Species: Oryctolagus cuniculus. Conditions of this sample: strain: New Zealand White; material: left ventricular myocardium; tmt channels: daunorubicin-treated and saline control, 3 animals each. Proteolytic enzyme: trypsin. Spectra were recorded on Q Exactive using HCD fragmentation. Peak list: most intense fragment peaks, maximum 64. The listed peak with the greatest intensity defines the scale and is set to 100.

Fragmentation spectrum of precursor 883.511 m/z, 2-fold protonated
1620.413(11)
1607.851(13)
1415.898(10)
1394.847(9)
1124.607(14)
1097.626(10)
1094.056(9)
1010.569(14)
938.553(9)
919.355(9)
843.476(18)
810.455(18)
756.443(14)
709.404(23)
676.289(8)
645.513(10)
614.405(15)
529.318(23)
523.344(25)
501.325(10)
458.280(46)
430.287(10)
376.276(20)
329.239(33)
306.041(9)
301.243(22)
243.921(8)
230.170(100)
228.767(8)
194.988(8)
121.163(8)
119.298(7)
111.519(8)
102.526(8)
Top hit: [TMT6plex]-VEALNSLTGEFK[TMT6plex]
Estimated confidence: 99%
Modifications: a TMT 6/10/11-plex tag on the N-terminus and a TMT 6/10/11-plex tag on K12
Chemical formula: C74[13C]8H134N16[15N]2O24
Calculated monoisotopic mass: 1765.0027 Da
Matched intensity: 70%
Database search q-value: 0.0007
Protein: Creatine kinase M-type (CKM, P00563)
Species: Oryctolagus cuniculus
Observed mass: 1765.007 Da
Order not fixed by the main ion series: G9-E10
Ion assignments:
230.170 → intact tag
301.243 → a(1)
329.239 → b(1)
376.276 → y(1)
430.287 → a(2)
458.280 → b(2)
501.325 → a(3)
523.344 → y(2)
529.318 → b(3)
709.404 → y(4)
756.443 → b(5)
810.455 → y(5)
843.476 → b(6)
938.553 → b(7)-H2O
1010.569 → y(7)
1124.607 → y(8)